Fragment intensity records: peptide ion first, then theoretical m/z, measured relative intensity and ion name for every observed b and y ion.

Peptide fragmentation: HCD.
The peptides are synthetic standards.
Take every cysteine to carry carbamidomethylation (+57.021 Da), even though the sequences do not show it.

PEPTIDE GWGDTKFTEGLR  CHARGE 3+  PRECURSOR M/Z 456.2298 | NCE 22
175.119	6	y1
237.637	1	y4^2+
244.108	185	b2
288.161	3	y5^2+
288.203	2	y2
301.130	6	b3
323.153	1	b6^2+
345.224	22	y3
361.695	3	y6^2+
396.687	2	b7^2+
416.156	3	b4
425.743	12	y7^2+
447.211	2	b8^2+
474.267	23	y4
476.267	121	y8^2+
511.733	1	b9^2+
517.204	2	b5
533.780	43	y9^2+
562.291	999	y10^2+
575.315	29	y5
645.299	3	b6
655.330	3	y11^2+
722.383	47	y6
792.367	3	b7
850.478	3	y7
893.415	1	b8

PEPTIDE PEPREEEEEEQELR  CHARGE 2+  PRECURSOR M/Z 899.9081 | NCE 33
175.119	57	y1
227.103	35	b2
288.203	115	y2
480.257	14	b4
545.304	49	y4
674.347	46	y5
738.334	39	y11^2+
738.342	39	b6
756.310	14	b12^2+
786.860	999	y12^2+
803.389	19	y6
867.384	19	b7
932.432	39	y7
996.427	23	b8
1061.475	35	y8
1125.469	30	b9
1190.517	19	y9
1254.512	34	b10
1319.560	36	y10
1511.613	70	b12
1624.697	13	b13

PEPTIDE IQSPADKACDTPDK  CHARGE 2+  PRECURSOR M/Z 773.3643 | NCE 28
147.113	77	y1
242.150	505	b2
262.140	19	y2
329.182	319	b3
359.193	317	y3
460.240	437	y4
575.267	19	y5
594.272	19	b11^2+
609.277	486	y11^2+
612.299	72	b6
652.793	999	y12^2+
700.312	33	b13^2+
716.822	198	y13^2+
735.298	88	y6
806.335	98	y7
811.431	43	b8
934.430	198	y8
1049.457	65	y9
1086.488	291	b10
1120.494	53	y10
1187.536	136	b11
1217.547	514	y11
1304.579	566	y12
1399.616	21	b13

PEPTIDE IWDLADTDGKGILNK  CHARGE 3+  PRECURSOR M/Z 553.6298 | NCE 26
147.113	18	y1
261.156	36	y2
300.171	167	b2
365.235	27	y7^2+
374.240	25	y3
415.198	86	b3
473.272	45	y9^2+
487.324	2	y4
528.282	7	b4
530.785	40	y10^2+
544.345	29	y5
566.304	158	y11^2+
599.319	3	b5
622.846	165	y12^2+
680.359	999	y13^2+
714.346	3	b6
729.462	31	y7
773.399	474	y14^2+
844.489	17	y8
945.536	25	y9
1060.563	44	y10
1131.600	28	y11
1172.558	5	b11
1244.684	3	y12
1285.642	3	b12

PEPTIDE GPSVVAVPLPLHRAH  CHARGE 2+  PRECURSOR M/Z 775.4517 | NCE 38
155.081	109	b2
156.077	122	y1
227.114	19	y2
242.114	199	b3
341.182	81	b4
383.215	85	y3
440.250	33	b5
470.777	15	y8^2+
511.287	66	b6
520.274	56	y4
610.356	12	b7
633.358	16	y5
730.411	193	y6
843.495	36	y7
940.548	999	y8
1039.616	157	y9
1110.653	245	y10
1209.721	132	y11
1308.790	10	y12
1395.822	15	y13

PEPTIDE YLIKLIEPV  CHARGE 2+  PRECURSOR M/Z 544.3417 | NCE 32
118.086	43	y1
215.139	999	y2
277.155	190	b2
344.182	15	y3
390.239	58	b3
437.276	4	b7^2+
457.266	5	y4
518.334	37	b4
631.418	133	b5
698.445	45	y6
744.502	100	b6
811.529	107	y7
873.544	205	b7
924.613	19	y8

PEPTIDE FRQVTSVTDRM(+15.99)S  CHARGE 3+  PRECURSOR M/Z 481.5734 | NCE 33
106.050	77	y1
216.621	35	b3^2+
253.085	20	y2
266.156	10	b4^2+
304.177	76	b2
313.134	72	y5^2+
316.679	122	b5^2+
360.195	25	b6^2+
362.668	22	y6^2+
409.186	111	y3
432.235	222	b3
524.213	248	y4
531.304	270	b4
595.817	20	b10^2+
625.261	999	y5
632.352	130	b5
719.383	430	b6
724.329	132	y6
811.361	211	y7
818.452	81	b7
912.409	17	y8